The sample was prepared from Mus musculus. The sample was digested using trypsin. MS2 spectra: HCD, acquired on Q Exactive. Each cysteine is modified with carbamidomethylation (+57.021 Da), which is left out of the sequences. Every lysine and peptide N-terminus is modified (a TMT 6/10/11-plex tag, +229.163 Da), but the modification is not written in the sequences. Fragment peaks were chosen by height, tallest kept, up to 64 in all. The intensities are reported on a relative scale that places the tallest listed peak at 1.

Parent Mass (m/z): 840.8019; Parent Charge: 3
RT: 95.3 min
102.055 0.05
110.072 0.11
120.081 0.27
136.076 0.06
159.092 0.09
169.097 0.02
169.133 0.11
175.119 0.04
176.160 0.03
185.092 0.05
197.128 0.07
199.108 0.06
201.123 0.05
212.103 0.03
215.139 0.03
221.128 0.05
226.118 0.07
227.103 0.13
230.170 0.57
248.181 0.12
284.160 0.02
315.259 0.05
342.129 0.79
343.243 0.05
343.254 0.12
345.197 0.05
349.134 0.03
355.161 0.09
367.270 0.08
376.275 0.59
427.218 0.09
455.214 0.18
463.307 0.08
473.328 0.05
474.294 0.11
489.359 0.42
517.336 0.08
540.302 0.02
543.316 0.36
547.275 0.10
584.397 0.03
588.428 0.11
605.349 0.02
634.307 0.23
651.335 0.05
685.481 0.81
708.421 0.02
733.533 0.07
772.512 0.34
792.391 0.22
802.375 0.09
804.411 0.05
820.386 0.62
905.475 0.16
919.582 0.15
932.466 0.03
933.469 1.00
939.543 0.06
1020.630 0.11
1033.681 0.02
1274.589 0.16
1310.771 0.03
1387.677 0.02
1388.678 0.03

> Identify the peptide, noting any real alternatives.
MGESWIPEDLLTFSPVLK (99%)

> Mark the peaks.
102.06,E immonium
120.08,F immonium
159.09,W immonium
169.13,PV-CO internal
185.09,SP internal
197.13,PV internal
199.11,PE-CO internal
215.14,LT internal
227.10,PE internal
230.17,tag ion
284.16,SPV internal
342.13,PED internal
343.24,y4^2
376.28,y1
455.21,IPED internal
489.36,y2
547.28,b3
588.43,y3
634.31,b4
685.48,y4
772.51,y5
792.39,a5
802.38,b5-H2O
820.39,b5
905.48,a6
919.58,y6
933.47,b6
1020.63,y7
1274.59,b9
1387.68,b10
1388.68,b10 M+1

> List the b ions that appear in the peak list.
b3, b4, b5, b6, b9 and b10.

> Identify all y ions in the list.
y1, y2, y3, y4, y5, y6 and y7.

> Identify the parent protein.
Heme A synthase COX15 (Cox15, Q8BJ03), residues 299 to 316.